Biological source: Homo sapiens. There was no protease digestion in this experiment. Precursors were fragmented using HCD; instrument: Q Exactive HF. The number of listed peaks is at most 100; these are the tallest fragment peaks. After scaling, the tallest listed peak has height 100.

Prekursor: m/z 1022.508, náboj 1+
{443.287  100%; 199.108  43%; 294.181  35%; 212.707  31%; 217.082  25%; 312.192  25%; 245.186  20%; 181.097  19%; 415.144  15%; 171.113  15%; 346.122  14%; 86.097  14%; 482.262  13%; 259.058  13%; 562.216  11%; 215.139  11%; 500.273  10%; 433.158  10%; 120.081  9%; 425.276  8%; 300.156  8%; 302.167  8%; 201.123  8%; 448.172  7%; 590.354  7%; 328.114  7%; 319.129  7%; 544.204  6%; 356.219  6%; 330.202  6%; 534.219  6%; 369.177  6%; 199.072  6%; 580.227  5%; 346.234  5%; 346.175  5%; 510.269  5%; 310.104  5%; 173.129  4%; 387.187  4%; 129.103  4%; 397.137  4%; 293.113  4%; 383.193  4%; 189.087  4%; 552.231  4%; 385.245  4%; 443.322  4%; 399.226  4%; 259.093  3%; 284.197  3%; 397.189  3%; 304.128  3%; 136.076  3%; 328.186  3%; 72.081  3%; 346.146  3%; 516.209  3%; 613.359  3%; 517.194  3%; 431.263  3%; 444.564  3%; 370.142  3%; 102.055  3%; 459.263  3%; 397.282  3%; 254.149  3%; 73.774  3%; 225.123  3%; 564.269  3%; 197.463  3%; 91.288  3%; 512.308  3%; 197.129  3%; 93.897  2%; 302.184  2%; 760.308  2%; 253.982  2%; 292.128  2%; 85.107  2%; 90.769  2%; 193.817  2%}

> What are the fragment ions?
245.186 -> y2 +LL, 346.234 -> y3 +T, 443.287 -> y4 +P, 590.354 -> y5 +F, 217.082 -> b2 +SE, 346.122 -> b3 +E, 433.158 -> b4 +S, 580.227 -> b5 +F, 425.276 -> y4-H2O, 415.144 -> b4-H2O, 562.216 -> b5-H2O, 189.087 -> a2, 552.231 -> a5, 294.181 -> int. PTL-H2O, 312.192 -> int. PTL, 346.175 -> int. FPT, 459.263 -> int. FPTL, 86.097 -> immonium L/I, 102.055 -> immonium E, 120.081 -> immonium F

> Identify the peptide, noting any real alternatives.
SEESFPTLL - 0.99

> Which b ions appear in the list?
b2, b3, b4 and b5.

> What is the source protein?
Kinetochore-associated protein 1 (KNTC1, P50748), residues 1613 to 1621.